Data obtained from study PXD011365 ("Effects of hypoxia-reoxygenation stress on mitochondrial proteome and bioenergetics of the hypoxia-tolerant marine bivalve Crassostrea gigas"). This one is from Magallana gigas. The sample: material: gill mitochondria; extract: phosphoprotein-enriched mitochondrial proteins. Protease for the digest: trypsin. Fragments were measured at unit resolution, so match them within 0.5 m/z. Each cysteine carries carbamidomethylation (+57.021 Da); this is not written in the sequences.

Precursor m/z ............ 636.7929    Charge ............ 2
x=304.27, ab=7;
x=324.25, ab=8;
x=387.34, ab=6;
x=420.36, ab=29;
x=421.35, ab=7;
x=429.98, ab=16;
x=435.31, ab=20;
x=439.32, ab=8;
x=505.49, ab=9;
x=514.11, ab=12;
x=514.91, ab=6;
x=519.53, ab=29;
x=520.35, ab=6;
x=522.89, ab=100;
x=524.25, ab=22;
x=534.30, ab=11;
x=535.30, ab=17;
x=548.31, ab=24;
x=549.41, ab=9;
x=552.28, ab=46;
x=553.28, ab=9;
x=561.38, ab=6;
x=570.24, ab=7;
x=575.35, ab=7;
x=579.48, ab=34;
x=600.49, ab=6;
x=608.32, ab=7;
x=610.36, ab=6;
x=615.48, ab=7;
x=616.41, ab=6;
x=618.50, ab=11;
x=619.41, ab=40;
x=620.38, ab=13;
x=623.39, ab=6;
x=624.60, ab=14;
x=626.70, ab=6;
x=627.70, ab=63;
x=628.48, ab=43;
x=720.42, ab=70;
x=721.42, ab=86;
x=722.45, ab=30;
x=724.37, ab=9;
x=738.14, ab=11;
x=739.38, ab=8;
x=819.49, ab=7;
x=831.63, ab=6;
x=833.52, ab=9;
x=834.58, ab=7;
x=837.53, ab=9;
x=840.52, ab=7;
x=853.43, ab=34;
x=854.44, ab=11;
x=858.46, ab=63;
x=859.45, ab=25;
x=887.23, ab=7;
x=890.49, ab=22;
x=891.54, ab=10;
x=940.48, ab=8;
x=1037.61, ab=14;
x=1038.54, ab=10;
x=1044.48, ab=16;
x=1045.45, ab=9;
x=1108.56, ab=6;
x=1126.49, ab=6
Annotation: a3 = 387.34 | y3 = 420.36 | y3 isotope = 421.35 | y6++ = 429.98 | y7++ = 522.89 | b4-H2O = 534.30 | y4 = 535.30 | b4 = 552.28 | b4 isotope = 553.28 | y8++ = 579.48 | p-H2O++ = 627.70 | b5-H2O = 720.42 | y5 = 721.42 | y5 isotope = 722.45 | y6-H2O = 840.52 | b6 = 853.43 | b6 isotope = 854.44 | y6 = 858.46 | y6 isotope = 859.45 | b7 = 940.48 | y7 = 1044.48 | y7 isotope = 1045.45 | b8-H2O = 1108.56 | b8 = 1126.49
Candidate sequences:
* DLWHWDSWK 0.99
Chemical formula: C62H77N15O15 | Calculated mass: 1271.5724 Da | Precursor mass error: -0.9 ppm | Explained intensity: 60% | Cleavages seen: 8 of 8 | Neutral mass: 1271.571 Da